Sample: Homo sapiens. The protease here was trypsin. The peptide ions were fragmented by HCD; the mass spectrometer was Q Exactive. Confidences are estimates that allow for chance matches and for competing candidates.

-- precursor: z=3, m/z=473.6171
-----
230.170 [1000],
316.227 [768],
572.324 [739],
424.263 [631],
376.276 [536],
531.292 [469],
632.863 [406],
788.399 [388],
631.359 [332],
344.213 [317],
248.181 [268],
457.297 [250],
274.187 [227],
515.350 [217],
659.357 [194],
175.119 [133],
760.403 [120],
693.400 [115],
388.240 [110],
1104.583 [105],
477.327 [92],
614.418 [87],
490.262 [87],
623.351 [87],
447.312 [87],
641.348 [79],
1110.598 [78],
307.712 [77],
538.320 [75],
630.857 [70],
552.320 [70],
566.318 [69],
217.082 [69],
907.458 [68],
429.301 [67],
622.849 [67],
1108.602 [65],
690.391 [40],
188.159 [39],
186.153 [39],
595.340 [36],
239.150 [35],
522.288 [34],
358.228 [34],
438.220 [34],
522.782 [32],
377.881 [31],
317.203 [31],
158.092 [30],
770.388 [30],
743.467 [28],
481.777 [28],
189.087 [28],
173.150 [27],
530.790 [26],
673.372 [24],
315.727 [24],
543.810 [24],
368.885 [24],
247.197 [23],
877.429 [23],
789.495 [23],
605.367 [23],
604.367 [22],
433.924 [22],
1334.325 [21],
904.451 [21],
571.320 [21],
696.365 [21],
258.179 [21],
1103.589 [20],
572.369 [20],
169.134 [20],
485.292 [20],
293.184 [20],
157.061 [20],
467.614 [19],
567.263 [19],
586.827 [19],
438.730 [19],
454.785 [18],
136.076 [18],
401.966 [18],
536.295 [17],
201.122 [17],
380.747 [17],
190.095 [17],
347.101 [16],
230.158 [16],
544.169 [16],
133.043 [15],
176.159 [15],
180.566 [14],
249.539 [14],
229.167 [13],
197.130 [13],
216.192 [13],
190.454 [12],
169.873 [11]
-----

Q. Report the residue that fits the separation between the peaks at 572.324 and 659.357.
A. The step is 87.033; serine (S) has residue mass 87.032 and matches it.

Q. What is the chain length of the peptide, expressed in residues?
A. It has 8 residues.

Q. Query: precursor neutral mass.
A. It is 1417.829 Da, since (m/z − 1.00728) × 3 gives that value.

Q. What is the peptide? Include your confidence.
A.
#1 (tmt)-NIDSEVRK(tmt) [high, 99%]

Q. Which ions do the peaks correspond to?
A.
189.09  internal SE-CO
217.08  internal SE
230.17  tag ion
258.18  y2-NH3++
307.71  y3-NH3++
316.23  y3++
344.21  b1
376.28  y1
380.75  y4++
424.26  y5++
429.30  a2
457.30  b2
467.61  prec-H2O+++
481.78  y6++
515.35  y2-NH3
522.29  b7++
538.32  y7++
572.32  b3
614.42  y3-NH3
631.36  a4
641.35  b4-H2O
659.36  b4
743.47  y4-NH3
760.40  a5
770.39  b5-H2O
788.40  b5

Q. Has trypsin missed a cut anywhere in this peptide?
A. Number missed: 1, directly after R7.

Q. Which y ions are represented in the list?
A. y1, y3, y4, y5, y6 and y7.